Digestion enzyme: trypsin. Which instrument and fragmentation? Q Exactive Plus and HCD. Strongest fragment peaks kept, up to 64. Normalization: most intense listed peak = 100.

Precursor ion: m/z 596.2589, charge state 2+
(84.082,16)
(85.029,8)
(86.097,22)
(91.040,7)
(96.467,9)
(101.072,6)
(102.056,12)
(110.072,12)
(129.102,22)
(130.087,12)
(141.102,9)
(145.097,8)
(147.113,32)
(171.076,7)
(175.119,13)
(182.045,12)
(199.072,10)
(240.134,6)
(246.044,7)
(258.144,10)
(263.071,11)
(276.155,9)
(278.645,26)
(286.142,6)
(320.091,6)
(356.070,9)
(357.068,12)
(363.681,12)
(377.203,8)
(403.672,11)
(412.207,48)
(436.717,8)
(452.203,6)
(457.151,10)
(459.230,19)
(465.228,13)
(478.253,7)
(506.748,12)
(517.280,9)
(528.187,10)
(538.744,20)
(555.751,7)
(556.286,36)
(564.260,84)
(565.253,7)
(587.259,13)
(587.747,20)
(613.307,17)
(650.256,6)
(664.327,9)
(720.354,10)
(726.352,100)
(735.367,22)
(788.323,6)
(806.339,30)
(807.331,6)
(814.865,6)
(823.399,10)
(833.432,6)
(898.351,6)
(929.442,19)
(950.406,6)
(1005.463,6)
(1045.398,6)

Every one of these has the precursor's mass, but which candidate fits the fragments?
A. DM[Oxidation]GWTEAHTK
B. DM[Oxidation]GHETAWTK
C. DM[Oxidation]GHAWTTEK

Option: C; peptide: DM[Oxidation]GHAWTTEK.

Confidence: 0.99
Peak assignments:
564.260 p-CH4SO^2+
147.113 y1
129.102 y1-H2O
735.367 y6
538.744 y9^2+
587.747 p-NH3^2+
929.442 y8
84.082 immonium K-NH3
587.259 p-H2O^2+
465.228 y8^2+
506.748 y9-CH4SO^2+
110.072 immonium H
130.087 y1-NH3
102.056 immonium E
263.071 b2
528.187 b5
258.144 y2-H2O
199.072 b2-CH4SO
457.151 b4
276.155 y2
664.327 y5
377.203 y3
436.717 y7^2+
478.253 y4
898.351 b8-H2O
1045.398 b9
452.203 internal GHAW
320.091 b3